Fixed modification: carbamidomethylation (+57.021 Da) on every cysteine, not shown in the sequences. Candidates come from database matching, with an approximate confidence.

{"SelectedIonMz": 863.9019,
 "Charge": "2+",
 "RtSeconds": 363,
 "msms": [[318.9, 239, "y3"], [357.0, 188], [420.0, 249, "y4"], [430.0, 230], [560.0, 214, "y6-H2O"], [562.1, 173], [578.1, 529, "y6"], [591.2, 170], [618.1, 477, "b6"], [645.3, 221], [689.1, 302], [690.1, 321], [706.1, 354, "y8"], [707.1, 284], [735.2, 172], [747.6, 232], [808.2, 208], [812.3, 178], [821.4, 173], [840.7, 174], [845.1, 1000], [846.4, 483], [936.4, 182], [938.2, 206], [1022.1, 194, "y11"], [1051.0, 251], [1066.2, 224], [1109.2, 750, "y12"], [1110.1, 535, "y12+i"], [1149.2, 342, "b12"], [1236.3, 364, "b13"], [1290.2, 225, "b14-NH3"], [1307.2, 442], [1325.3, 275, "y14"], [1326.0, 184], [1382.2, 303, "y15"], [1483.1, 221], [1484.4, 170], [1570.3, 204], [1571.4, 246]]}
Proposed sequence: SRTGSESSQTGASATSGR (near certain)
Elemental formula: C64H111N25O31
Share of listed intensity explained: 42%
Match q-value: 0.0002
Organism: Mus musculus
Observed mass: 1725.789 Da
Order not shown by the fragments: S1-T3, S5-E6, S8-T10, G11-A12, S16-R18

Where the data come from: Biological source: Mus musculus. The digestion used trypsin. The instrument was LTQ Orbitrap Velos. Fragment masses are of low resolution, good to about 0.5 m/z.